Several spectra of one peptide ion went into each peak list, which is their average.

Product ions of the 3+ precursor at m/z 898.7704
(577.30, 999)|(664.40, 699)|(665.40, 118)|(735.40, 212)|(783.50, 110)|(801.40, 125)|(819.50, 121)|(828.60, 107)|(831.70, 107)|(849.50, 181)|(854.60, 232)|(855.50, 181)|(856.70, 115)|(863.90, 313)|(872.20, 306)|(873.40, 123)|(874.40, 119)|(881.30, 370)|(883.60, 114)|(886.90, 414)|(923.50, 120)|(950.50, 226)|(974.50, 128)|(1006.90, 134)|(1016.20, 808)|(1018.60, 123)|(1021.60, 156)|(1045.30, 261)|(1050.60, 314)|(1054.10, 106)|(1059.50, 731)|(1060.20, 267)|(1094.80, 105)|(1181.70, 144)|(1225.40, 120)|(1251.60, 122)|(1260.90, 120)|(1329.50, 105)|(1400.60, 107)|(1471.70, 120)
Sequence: ADNTSVAAAAGSEALAATTATNASPFSAR
P(correct): 99%
Modifications: none; Monoisotopic mass: 2693.2893 Da; Backbone bonds with an ion: 15 of 28; Protein's organism: Schizosaccharomyces pombe; Stretches of unproven order: A1-V6, A10-G11, S12-A16, P25-F26
Assigned peaks: 577.30 [y5+] | 1016.20 [b23++] | 1059.50 [b24++] | 664.40 [y6+] | 1050.60 [b24-H2O++] | 863.90 [b20-H2O++] | 950.50 [y9+] | 735.40 [y7+] | 849.50 [y8+] | 1021.60 [y10+] | 1181.70 [b26++] | 801.40 [b9+] | 1018.60 [y22++] | 1251.60 [b28-H2O++] | 1471.70 [b17+] | 923.50 [b21++] | 1260.90 [b28++] | 1225.40 [b27++] | 883.60 [y18++] | 1400.60 [b16+] | 828.60 [b19-H2O++] | 1054.10 [y23++] | 1094.80 [y24-H2O++]

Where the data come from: Biological source: Schizosaccharomyces pombe. These are CID spectra. Fragment masses are of low resolution, good to about 0.5 m/z.